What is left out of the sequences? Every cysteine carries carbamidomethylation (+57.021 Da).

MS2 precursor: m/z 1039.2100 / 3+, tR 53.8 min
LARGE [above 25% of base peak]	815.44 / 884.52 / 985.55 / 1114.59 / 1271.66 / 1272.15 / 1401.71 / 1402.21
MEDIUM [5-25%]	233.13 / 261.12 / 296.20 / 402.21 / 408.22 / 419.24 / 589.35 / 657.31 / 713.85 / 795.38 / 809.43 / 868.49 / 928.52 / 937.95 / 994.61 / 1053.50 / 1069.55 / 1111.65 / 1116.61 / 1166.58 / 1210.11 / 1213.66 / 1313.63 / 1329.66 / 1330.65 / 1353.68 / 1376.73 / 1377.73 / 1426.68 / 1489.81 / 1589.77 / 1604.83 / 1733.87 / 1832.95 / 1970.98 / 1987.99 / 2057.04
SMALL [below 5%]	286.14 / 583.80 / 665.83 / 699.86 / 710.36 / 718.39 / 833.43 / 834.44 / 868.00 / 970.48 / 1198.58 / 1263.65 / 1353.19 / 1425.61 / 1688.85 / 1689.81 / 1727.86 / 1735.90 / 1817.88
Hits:
* VTIPYPLFQSHVEDLYVEGLPEGIPFR 99%
Calculated mass: 3114.6066 Da
Precursor error: +0.5 ppm
Backbone bonds with an ion: 18 of 26
Protein's organism: Homo sapiens
Measured neutral mass: 3114.608 Da
Peak labels: y(3) +PFR (419.24); y(5) +GI (589.35); y(6) +E (718.39); y(7) +P (815.44); y(7) 2+ (408.22); y(8) +L (928.52); y(9) +G (985.55); y(10) +E (1114.59); y(11) +V (1213.66); y(12) +Y (1376.73); y(13) +L (1489.81); y(14) +D (1604.83); y(15) +E (1733.87); y(16) +V (1832.95); y(18) +SH (2057.04); y(20) 2+ +FQ (1166.58); y(22) 2+ +PL (1271.66); y(23) 2+ +Y (1353.19); y(24) 2+ +P (1401.71); y(3)-NH3 (402.21); b(3)-H2O (296.20); internal PY-CO (233.13); internal PY (261.12); internal VEG (286.14); internal PLFQSH (710.36); y(22) 2+ 13C (1272.15); y(23) 2+ 13C (1353.68); y(12) 13C (1377.73); y(24) 2+ 13C (1402.21)

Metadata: The sample comes from Homo sapiens. Recorded for this sample: run type: fraction series; strain: Hep3B; material: cells; health: hepatocellular carcinoma; method: Q Exactive, data-dependent LC-MS/MS; fraction: fraction 15. Fragmentation mode: HCD.